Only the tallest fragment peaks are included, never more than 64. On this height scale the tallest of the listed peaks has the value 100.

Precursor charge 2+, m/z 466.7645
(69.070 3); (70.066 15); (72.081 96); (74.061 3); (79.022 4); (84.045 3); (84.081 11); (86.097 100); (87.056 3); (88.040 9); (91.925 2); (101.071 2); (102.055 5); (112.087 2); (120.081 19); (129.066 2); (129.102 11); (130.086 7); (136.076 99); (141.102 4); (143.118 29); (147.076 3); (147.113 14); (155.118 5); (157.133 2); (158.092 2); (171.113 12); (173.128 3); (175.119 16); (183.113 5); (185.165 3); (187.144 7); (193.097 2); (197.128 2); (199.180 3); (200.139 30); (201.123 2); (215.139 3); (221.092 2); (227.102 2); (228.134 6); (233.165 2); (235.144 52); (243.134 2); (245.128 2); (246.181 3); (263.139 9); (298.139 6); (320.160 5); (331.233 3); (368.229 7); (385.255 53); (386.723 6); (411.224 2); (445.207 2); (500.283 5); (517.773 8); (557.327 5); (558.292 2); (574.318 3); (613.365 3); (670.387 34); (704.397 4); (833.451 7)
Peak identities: 175.119 [y1], 385.255 [y3], 500.283 [y4], 613.365 [y5], 670.387 [y6], 833.451 [y7], 263.139 [b2], 320.160 [b3], 158.092 [y1-NH3], 368.229 [y3-NH3], 245.128 [b2-H2O], 235.144 [a2], 143.118 [internal GI-CO], 171.113 [internal GI], 193.097 [internal YG-CO], 221.092 [internal YG], 70.066 [immonium P], 72.081 [immonium V], 86.097 [immonium L/I], 88.040 [immonium D], 112.087 [immonium R-NH3], 136.076 [immonium Y]
Proposed peptide: VYGIDPLR
Estimated confidence: 99%
Monoisotopic mass: 931.5127 Da
Share of listed intensity explained: 72%
Bonds covered: 6 of 7
Protein: AIR synthase related protein domain protein (Cthe_1060, A3DEB3)
Location: 256-263
Organism: Acetivibrio thermocellus
Neutral mass: 931.514 Da

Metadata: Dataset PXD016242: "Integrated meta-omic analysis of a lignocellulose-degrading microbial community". Conditions of this sample: organism: SEM1b microbial consortium (Ruminiclostridium thermocellum, Coprothermobacter proteolyticus, Methanothermobacter thermautotrophicus and others); material: cells from culture; medium: spruce cellulose medium; time: 13 h. Proteins were proteolysed with trypsin. Spectra were acquired by HCD fragmentation; the instrument was Q Exactive.